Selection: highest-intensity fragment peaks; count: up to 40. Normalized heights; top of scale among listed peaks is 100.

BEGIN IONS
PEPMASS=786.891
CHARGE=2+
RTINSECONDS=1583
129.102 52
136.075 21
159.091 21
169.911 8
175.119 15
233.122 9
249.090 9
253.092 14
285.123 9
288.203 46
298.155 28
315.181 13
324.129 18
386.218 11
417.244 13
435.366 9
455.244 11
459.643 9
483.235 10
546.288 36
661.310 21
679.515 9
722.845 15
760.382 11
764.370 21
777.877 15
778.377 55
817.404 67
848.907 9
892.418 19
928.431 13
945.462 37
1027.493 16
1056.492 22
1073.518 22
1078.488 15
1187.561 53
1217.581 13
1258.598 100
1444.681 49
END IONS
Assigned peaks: 159.091 -> imm W | 175.119 -> y1 | 288.203 -> y2 | 298.155 -> b2-NH3 | 315.181 -> b2 | 386.218 -> b3 | 417.244 -> y3 | 483.235 -> b4-NH3 | 546.288 -> y4 | 661.310 -> y5 | 722.845 -> y12^2 | 760.382 -> y6 | 778.377 -> parent-NH3^2 | 817.404 -> y7 | 928.431 -> y8-NH3 | 945.462 -> y8 | 1027.493 -> b9 | 1056.492 -> y9-NH3 | 1073.518 -> y9 | 1187.561 -> y10 | 1258.598 -> y11 | 1444.681 -> y12
Peptide call: KWANQQGVDEEIR
P(correct): 99%
Modifications: none
Formula: C67H105N21O23
Intensity explained: 71%
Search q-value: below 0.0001
Observed mass: 1571.767 Da
Order not fixed by the main ion series: none

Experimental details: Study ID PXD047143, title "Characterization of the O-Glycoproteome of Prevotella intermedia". The sample material stems from Prevotella intermedia ATCC 25611 = DSM 20706. Sample details: strain: ATCC 25611. The protease used was trypsin. The experiment used Orbitrap Fusion Lumos as its mass spectrometer.